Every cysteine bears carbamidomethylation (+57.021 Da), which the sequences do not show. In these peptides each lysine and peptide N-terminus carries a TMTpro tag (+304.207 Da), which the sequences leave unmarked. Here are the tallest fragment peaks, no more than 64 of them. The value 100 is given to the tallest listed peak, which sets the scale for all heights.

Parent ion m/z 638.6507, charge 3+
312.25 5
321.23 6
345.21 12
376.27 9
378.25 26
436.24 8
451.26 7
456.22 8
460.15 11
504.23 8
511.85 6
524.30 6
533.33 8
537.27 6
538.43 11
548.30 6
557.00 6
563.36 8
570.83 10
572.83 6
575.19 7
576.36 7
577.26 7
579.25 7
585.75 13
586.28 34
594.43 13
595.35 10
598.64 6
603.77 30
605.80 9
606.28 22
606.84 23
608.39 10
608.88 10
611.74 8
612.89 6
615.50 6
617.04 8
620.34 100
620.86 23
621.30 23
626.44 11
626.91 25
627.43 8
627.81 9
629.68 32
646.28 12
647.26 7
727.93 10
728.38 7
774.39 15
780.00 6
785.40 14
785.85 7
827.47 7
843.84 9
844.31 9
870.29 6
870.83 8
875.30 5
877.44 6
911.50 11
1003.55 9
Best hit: QAENQQHQADDAVR
Confidence: near certain
Modified residues: only the fixed ones
Molecular formula: C71[13C]7H125N25[15N]2O29
Precursor neutral mass: 1912.930 Da
Residues whose order the peaks leave open: Q1-A2, E3-Q5, A9-D10, A12-R14
Fragment annotation:
ion	m/z
y(3)	345.21
y(4)	460.15
y(6)	646.28
y(7)	774.39
y(8)	911.50
y(8)++	456.22
b(2)	504.23
b(5)	875.30
b(6)	1003.55
b(7)++	570.83
b(10)++	727.93
b(11)++	785.40
y(6) M+1	647.26

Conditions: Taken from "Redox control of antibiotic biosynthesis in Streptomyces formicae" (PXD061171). Taxonomy: Streptomyces formicae. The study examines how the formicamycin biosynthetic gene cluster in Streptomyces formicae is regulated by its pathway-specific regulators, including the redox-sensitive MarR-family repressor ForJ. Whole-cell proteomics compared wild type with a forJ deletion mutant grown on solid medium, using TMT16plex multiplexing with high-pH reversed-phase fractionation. Conditions of this sample: material: whole-cell biomass; medium: SFM agar; time: 5 days growth. Protease: trypsin. Tandem mass spectra were obtained on Orbitrap Eclipse by means of CID fragmentation. Fragments were measured at unit resolution, so match them within 0.5 m/z.